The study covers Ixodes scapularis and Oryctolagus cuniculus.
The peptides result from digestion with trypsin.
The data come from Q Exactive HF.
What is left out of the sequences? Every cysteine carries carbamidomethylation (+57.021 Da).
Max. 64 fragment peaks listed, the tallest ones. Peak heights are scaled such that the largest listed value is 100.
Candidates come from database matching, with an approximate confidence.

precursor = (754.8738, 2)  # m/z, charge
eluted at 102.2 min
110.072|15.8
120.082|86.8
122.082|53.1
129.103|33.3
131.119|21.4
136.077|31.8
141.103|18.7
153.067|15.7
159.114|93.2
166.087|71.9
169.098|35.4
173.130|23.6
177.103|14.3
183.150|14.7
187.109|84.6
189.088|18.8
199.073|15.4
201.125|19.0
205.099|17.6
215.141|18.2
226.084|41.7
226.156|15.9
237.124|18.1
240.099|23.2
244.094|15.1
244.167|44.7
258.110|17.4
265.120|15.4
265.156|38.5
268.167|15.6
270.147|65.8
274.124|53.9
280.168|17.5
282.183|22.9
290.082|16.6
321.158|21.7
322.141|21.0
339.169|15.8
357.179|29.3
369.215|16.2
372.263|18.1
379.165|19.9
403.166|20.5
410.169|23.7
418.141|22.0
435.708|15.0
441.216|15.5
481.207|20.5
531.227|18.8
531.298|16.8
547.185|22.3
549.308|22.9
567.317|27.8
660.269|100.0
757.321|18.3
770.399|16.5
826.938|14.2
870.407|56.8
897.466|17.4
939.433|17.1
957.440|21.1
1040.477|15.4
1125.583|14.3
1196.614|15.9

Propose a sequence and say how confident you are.
LCEQEPLSTVSVF
Confidence: 99%

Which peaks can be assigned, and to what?
120.08: immonium F
166.09: y1
265.16: y2
274.12: b2
403.17: b3
418.14: int(CEQ)
531.23: b4
547.19: int(CEQE)
660.27: b5
757.32: b6
870.41: b7
939.43: b8-H2O
957.44: b8
1040.48: b9-H2O

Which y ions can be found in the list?
y1 and y2.

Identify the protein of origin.
Microplusin preprotein-like (Q4PNB5, Ixodes scapularis), residues 82 to 94 (other genes whose proteins hold it: 3).